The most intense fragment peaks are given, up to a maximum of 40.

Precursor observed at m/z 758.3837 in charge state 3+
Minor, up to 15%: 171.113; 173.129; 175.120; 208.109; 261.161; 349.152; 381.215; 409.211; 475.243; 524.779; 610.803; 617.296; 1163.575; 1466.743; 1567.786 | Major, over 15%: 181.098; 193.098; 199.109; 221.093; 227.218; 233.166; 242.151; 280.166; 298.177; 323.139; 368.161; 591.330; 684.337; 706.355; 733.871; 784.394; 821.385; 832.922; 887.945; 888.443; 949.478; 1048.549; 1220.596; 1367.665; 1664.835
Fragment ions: {"y1 +R": 175.120, "y5": 591.330, "y7 +DD": 821.385, "y8 +K": 949.478, "y8 2+": 475.243, "y9 +V": 1048.549, "y9 2+": 524.779, "y10 +D": 1163.575, "y11 +G": 1220.596, "y11 2+": 610.803, "y12 +F": 1367.665, "y12 2+": 684.337, "y13 +V": 1466.743, "y13 2+": 733.871, "y15 +PT": 1664.835, "y15 2+": 832.922, "b2 +GY": 221.093, "b3 +F": 368.161, "b6 +IQP": 706.355, "b14": 1567.786, "b14 2+": 784.394, "y16-H2O 2+": 887.945, "y16-NH3 2+": 888.443, "a2": 193.098, "internal PT-CO": 171.113, "internal PT-H2O": 181.098, "internal PT": 199.109, "internal FI-CO": 233.166, "internal IQ": 242.151, "internal FI": 261.161, "internal PTV-H2O": 280.166, "internal PTV": 298.177, "internal PTVFGD": 617.296}
Sequence: GYFIQPTVFGDVKDDMTIAR
Confidence in the match: confident, 99%
Modified residues: none | Chemical formula: C103H157N25O31S | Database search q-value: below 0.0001 | Observed mass: 2272.129 Da | Order not fixed by the main ion series: G1-Y2, I4-Q5, M16-A19

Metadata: Sample from Danio rerio. Protein cleavage by trypsin. Tandem mass spectra were obtained by HCD.